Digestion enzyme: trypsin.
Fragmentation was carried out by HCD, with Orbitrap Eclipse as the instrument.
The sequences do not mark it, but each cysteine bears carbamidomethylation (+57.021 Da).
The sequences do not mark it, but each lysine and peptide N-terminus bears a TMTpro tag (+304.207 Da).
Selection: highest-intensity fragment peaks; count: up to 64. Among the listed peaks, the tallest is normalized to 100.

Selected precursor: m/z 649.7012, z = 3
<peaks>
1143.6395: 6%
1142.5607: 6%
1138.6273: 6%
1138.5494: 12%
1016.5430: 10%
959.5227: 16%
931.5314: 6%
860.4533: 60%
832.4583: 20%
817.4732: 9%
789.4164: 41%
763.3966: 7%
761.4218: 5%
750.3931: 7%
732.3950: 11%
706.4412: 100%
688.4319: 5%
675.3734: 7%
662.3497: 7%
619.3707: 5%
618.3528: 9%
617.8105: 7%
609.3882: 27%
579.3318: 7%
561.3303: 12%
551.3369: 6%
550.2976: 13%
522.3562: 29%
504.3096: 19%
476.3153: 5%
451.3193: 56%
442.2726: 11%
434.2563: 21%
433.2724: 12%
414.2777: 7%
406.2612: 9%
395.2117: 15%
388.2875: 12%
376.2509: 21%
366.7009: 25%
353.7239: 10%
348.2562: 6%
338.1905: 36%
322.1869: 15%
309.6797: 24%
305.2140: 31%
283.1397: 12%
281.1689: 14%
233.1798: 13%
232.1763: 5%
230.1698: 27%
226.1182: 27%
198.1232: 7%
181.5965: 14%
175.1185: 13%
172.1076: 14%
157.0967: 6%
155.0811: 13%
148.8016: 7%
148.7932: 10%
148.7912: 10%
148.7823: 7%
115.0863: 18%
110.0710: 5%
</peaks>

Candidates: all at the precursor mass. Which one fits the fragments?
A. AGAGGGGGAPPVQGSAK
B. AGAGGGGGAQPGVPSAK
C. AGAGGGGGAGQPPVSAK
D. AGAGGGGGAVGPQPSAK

AGAGGGGGAVGPQPSAK, listed as D. b and y ions matched: 12 for A, 14 for B, 12 for C and 16 for D.

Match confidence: confident
Marked peaks: 451.3193 -> y1, 522.3562 -> y2, 609.3882 -> y3, 706.4412 -> y4, 353.7239 -> y4++, 376.2509 -> b1, 433.2724 -> b2, 504.3096 -> b3, 561.3303 -> b4, 618.3528 -> b5, 675.3734 -> b6, 732.3950 -> b7, 789.4164 -> b8, 860.4533 -> b9, 959.5227 -> b10, 1016.5430 -> b11, 688.4319 -> y4-H2O, 817.4732 -> y5-NH3, 348.2562 -> a1, 476.3153 -> a3, 761.4218 -> a8, 832.4583 -> a9, 931.5314 -> a10, 155.0811 -> int(GP), 157.0967 -> int(VG), 198.1232 -> int(PQ-CO), 226.1182 -> int(PQ), 283.1397 -> int(GPQ), 305.2140 -> whole tag